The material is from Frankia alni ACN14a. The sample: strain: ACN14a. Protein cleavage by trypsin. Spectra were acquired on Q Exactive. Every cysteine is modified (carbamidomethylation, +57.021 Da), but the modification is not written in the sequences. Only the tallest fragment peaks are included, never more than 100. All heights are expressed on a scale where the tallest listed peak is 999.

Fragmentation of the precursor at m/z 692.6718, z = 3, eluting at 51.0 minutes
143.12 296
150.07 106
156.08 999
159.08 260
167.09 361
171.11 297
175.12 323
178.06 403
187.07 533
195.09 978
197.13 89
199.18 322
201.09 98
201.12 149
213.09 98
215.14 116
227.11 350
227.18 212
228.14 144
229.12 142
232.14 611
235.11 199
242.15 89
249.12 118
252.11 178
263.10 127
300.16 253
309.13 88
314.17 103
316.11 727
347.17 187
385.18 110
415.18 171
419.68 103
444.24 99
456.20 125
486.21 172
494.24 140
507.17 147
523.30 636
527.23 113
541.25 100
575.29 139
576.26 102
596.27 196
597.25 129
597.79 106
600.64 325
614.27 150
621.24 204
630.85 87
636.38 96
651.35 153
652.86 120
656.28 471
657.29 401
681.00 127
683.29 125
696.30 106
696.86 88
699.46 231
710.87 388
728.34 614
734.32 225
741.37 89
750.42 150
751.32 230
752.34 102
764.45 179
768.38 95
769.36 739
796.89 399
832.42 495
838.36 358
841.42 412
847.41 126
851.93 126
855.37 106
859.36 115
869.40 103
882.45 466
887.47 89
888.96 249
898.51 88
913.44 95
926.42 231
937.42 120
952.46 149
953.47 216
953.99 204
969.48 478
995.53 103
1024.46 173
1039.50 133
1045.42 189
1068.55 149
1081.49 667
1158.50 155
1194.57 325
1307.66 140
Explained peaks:
156.08: y1+
167.09: a2+
195.09: b2+
227.11: y2+
252.11: b3+
309.13: b4+
314.17: int(AEL)
385.18: b8++
419.68: y7++
456.20: b5+
486.21: y4+
527.23: b6+
541.25: y10++
597.25: y5-NH3+
597.79: y11++
614.27: y5+
656.28: b7+
710.87: y13++
741.37: a8+
751.32: y6+
769.36: b8+
838.36: y7+
882.45: b9+
937.42: y8+
952.46: b19-NH3++
995.53: b10+
1024.46: y9+
1081.49: y10+
1194.57: y11+
1307.66: y12+
Hits:
* GHGGFAELLLGSVSHQCVAH [0.99]
PTMs: only the fixed ones; Elemental formula: C90H138N28O27S; Calculated monoisotopic mass: 2075.0007 Da; Precursor mass error: -3.4 ppm; Explained intensity: 36%; Cleavages seen: 17 of 19; Residues the ladder does not order: G1-H2, C17-V18